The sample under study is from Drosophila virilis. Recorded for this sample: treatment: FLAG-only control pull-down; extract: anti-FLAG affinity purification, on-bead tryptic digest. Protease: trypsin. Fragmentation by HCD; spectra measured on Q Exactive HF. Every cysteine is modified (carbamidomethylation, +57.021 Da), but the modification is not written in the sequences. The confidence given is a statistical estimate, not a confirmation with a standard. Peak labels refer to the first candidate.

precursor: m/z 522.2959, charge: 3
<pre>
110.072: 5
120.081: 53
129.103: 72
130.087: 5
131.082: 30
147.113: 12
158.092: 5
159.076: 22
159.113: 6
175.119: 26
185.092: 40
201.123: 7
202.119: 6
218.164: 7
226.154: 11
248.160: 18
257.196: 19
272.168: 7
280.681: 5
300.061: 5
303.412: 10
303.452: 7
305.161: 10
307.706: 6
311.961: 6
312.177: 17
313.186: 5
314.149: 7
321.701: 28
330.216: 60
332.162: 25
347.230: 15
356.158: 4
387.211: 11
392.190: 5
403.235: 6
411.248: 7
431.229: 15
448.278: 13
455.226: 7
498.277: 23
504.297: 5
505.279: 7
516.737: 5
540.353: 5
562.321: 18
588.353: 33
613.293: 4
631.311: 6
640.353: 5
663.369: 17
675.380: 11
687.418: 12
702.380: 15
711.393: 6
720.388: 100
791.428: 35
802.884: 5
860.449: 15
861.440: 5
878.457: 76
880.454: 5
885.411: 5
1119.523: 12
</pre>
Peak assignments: {"147.113": "y1", "248.160": "y2", "347.230": "y3", "448.278": "y4", "562.321": "y5", "663.369": "y6", "720.388": "y7", "791.428": "y8", "878.457": "y9", "257.196": "b2", "129.103": "b2^2", "588.353": "b5", "687.418": "b6", "130.087": "y1-NH3", "702.380": "y7-H2O", "387.211": "y8-H2O^2", "860.449": "y9-H2O", "861.440": "y9-NH3", "131.082": "int SA-CO", "159.076": "int SA", "185.092": "int PS", "201.123": "int TV", "226.154": "int KP", "313.186": "int KPS", "314.149": "int PSF-H2O", "332.162": "int PSF", "431.229": "int PSFV", "120.081": "Imm-F"}
Proposed peptide: KKPSFVSAGTNTVTK (secure, 99%)
PTMs: none; Formula: C69H117N19O22; Calculated mass: 1563.8621 Da; Explained intensity: 67%; Cleavages seen: 11 of 14; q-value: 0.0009; Organism: Drosophila virilis; Measured neutral mass: 1563.866 Da; Order not shown by the fragments: P3-F5